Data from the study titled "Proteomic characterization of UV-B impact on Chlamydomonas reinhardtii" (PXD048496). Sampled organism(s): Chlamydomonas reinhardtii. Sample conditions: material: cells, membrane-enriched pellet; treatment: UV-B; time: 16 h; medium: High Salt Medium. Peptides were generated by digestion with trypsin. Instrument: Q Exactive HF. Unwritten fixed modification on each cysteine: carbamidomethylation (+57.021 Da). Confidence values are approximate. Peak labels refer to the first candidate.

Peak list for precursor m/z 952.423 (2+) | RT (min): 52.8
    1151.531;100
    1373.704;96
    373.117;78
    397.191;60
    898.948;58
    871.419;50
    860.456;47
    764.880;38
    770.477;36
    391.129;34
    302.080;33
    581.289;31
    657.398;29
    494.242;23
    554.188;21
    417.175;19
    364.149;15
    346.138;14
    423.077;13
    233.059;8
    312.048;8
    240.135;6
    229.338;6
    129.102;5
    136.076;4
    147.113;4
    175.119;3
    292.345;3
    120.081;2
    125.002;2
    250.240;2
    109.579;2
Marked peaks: [(120.08, "imm(F)"), (129.10, "y1-18"), (136.08, "imm(Y)"), (147.11, "y1"), (233.06, "b2"), (302.08, "b3-18"), (373.12, "b4-18"), (391.13, "b4"), (554.19, "b5"), (581.29, "y5")]
Sequences that fit:
* [Formyl]-GM[Oxidation]SAYAQLQEAEFASEK, probability 40%